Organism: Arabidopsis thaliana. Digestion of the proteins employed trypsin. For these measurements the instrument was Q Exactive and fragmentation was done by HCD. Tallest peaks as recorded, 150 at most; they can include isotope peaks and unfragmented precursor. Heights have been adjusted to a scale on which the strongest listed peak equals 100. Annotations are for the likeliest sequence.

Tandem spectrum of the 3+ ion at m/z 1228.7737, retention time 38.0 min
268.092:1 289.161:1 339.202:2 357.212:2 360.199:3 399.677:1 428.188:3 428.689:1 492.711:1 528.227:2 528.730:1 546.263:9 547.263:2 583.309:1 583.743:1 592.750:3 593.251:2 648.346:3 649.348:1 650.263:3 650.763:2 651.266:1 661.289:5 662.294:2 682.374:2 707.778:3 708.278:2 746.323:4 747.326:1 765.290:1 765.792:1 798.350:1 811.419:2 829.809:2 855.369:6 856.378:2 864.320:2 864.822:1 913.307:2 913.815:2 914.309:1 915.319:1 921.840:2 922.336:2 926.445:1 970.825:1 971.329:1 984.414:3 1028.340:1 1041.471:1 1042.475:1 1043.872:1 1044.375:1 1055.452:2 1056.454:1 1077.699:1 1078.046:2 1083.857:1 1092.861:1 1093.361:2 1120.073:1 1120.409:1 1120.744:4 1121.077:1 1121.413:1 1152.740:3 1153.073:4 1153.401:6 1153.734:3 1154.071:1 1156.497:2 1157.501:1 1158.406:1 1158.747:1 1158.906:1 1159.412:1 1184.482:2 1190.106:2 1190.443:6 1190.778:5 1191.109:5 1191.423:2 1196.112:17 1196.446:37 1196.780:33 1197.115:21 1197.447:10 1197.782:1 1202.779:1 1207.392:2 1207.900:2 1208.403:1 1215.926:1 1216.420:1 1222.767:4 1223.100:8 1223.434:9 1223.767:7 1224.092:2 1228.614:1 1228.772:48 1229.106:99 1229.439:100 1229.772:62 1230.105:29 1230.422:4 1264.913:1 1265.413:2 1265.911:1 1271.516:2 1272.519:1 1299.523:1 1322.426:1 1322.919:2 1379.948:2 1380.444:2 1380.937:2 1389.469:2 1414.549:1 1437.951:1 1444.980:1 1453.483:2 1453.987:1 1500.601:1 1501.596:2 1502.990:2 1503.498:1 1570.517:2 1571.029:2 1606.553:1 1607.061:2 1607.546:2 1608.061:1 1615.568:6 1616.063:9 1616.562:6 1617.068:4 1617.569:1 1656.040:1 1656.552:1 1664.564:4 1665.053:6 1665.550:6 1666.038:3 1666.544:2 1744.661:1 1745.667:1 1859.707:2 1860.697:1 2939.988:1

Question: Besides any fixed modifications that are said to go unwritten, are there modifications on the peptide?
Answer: Yes, it is modified: phosphorylation on S17.

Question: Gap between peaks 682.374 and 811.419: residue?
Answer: The step is 129.045; glutamate (E) has residue mass 129.043 and matches it.

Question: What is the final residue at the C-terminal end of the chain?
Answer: Arginine, written R.

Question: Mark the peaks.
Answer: p+++ iso2 1229.439, p+++ iso1 1229.106, p+++ iso3 1229.772, p+++ 1228.772, p-H3PO4+++ iso1 1196.446, p-H3PO4+++ iso2 1196.780, p-H3PO4+++ iso3 1197.115, p-H3PO4+++ 1196.112, p-H2O+++ iso2 1223.434, y30-H3PO4++ iso1 1616.063, y6 546.263, p-H2O+++ iso1 1223.100, p-H2O+++ iso3 1223.767, y30++ iso2 1665.550, y30++ iso1 1665.053, y9 855.369, y30-H3PO4++ iso2 1616.562, y30-H3PO4++ 1615.568, y31+++ iso2 1153.401, y7 661.289, y30-H3PO4++ iso3 1617.068, p-H2O+++ 1222.767, y31+++ iso1 1153.073, y30++ 1664.564, y12++ 592.750, y4 360.199, y31+++ iso3 1153.734, y13++ 650.263, y9++ 428.188, y10 984.414, y30++ iso3 1666.038, y14++ 707.778, y31+++ 1152.740, b6 682.374, b16-NH3++ 921.840, y12 1184.482, y17++ 913.307, y11 1055.452, b15-NH3++ 864.320, b13 iso1 1501.596, y11++ 528.227, b10 1156.497, y22++ 1207.392, y24++ iso1 1322.919, b11 1271.516, b16-NH3++ iso1 922.336, b16 1859.707, y6 iso1 547.263, y25++ iso1 1380.444, y9 iso1 856.378, y22++ iso1 1207.900, y12++ iso1 593.251, b3-H2O 339.202, b7 811.419, y25++ iso2 1380.937, y17++ iso1 913.815, y23++ iso1 1265.413, b3 357.212, y20++ iso1 1093.361, y25++ 1379.948, y16++ 829.809, y7 iso1 662.294, y14++ iso1 708.278, y13++ iso1 650.763, y13 1299.523, y10++ 492.711, y18++ 970.825, y15++ 765.290, b13 1500.601, y3 289.161, b15 iso1 1745.667, y8 798.350, b5 583.309, y11 iso1 1056.454, y20++ 1092.861, b15-NH3++ iso1 864.822, y20-H3PO4++ iso1 1044.375, y23++ 1264.913, y24++ 1322.426, b8 926.445, y23++ iso2 1265.911, b9 1041.471, b15 1744.661, y15++ iso1 765.792, y30-NH3++ iso1 1656.552, y8++ 399.677, y18++ iso1 971.329, y23-H3PO4++ iso1 1216.420, y20-H3PO4++ 1043.872, y12-H2O++ 583.743, b16 iso1 1860.697, y14 1414.549, y23-H3PO4++ 1215.926, y22-H3PO4++ 1158.406, y22++ iso2 1208.403, b11 iso1 1272.519, y19++ 1028.340, y11++ iso1 528.730, y20-H2O++ 1083.857, b10 iso1 1157.501, y22-H3PO4++ iso2 1159.412, b9 iso1 1042.475, y9++ iso1 428.689, y30-NH3++ 1656.040, y13++ iso2 651.266, y22-H3PO4++ iso1 1158.906, y17++ iso2 914.309

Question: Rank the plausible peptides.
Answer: LDKPEVEDDDDNDEDDS(+79.97)EDDDEAEGHDGEAGGR [confident, 99%]